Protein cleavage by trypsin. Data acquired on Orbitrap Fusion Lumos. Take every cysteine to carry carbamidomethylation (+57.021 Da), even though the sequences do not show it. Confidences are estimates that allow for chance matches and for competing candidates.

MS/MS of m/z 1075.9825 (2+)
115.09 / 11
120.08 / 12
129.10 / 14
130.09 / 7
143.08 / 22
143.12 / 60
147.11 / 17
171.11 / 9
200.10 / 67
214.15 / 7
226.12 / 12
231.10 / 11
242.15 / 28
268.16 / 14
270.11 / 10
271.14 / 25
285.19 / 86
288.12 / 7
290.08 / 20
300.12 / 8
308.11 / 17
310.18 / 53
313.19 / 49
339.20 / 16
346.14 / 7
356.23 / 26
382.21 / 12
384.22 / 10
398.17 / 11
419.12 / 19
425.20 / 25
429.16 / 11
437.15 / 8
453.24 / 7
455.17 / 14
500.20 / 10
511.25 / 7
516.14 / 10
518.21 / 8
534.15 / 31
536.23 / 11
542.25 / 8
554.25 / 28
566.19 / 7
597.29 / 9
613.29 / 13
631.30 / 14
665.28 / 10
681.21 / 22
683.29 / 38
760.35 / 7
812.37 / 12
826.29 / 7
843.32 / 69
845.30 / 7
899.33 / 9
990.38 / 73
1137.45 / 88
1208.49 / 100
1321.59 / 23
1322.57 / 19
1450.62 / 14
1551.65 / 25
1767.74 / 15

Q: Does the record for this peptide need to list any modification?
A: No, nothing to report.

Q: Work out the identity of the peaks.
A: 147.11 (y1), 310.18 (y2), 425.20 (y3), 554.25 (y4), 683.29 (y5), 843.32 (y6), 990.38 (y7), 1137.45 (y8), 1208.49 (y9), 1450.62 (y11), 1551.65 (y12), 1767.74 (y14), 143.08 (b2), 200.10 (b3), 313.19 (b4), 384.22 (b5), 129.10 (y1-H2O), 130.09 (y1-NH3), 536.23 (y4-H2O), 665.28 (y5-H2O), 826.29 (y6-NH3), 453.24 (b6-H2O), 812.37 (b9-H2O), 115.09 (a2), 285.19 (a4), 356.23 (a5), 143.12 (internal-GI-CO), 171.11 (internal-GI), 231.10 (internal-ET), 242.15 (internal-AGI), 270.11 (internal-ASE-H2O), 288.12 (internal-ASE), 290.08 (internal-CE), 308.11 (internal-FC), 437.15 (internal-FCE), 455.17 (internal-FFC), 534.15 (internal-CEED), 566.19 (internal-FCEE), 120.08 (imm. F)

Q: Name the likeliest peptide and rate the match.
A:
#1 AAGIASETEIAFFCEEDYK	99%